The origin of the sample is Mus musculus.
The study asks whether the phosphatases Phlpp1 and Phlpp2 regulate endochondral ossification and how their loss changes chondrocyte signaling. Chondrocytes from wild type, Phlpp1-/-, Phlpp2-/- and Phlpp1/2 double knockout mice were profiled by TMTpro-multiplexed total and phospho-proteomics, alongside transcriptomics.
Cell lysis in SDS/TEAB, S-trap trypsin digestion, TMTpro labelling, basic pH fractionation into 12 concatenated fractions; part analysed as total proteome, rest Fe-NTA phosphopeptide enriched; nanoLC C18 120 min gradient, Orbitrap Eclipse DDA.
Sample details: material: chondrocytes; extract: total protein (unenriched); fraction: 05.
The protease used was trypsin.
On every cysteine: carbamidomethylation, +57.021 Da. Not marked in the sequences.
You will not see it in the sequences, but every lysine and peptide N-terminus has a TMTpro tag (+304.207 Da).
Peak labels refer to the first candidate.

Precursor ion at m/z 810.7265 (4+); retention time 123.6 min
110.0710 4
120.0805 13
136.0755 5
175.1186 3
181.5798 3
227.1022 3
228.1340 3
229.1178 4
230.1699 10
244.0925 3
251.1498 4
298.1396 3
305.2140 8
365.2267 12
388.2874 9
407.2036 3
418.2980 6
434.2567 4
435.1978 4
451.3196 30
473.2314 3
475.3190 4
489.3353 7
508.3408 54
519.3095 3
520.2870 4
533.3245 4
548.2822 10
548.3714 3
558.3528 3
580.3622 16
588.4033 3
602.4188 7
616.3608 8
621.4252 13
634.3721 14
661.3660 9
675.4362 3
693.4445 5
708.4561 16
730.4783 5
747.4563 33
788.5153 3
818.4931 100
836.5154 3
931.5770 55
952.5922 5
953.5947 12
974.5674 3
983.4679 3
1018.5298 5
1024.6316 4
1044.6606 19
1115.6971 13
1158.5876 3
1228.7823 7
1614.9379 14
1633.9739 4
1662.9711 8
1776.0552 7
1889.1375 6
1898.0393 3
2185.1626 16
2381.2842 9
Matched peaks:
| m/z | ion |
|---|---|
| 451.32 | y1 +K |
| 508.34 | y2 +G |
| 621.43 | y3 +L |
| 708.46 | y4 +S |
| 836.52 | y5 +Q |
| 434.26 | b1 +E |
| 533.32 | b2 +V |
| 634.37 | b3 +T |
| 747.46 | b4 +L |
| 818.49 | b5 +A |
| 931.58 | b6 +L |
| 1044.66 | b7 +L |
| 1115.70 | b8 +A |
| 1228.78 | b9 +L |
| 1662.97 | b13 |
| 1776.06 | b14 +L |
| 1889.14 | b15 +L |
| 1898.04 | y15-17 |
| 616.36 | b3-18 |
| 227.10 | internal PE |
| 251.15 | internal HL |
| 298.14 | internal PEA |
| 435.20 | internal PEAH |
| 548.28 | internal PEAHL |
| 661.37 | internal PEAHLL |
| 110.07 | H immonium |
| 305.21 | intact tag |
Ranked matches:
  EVTLALLALPEAHLLTQQGTQSLGK	0.99
Chemical formula: C133[13C]14H249N33[15N]4O43
Theoretical neutral mass: 3238.8786 Da
Error: -0.5 ppm
Matched intensity: 67%
Cleavages seen: 17 of 24
Measured neutral mass: 3238.877 Da
Stretches of unproven order: P10-H13, T16-T20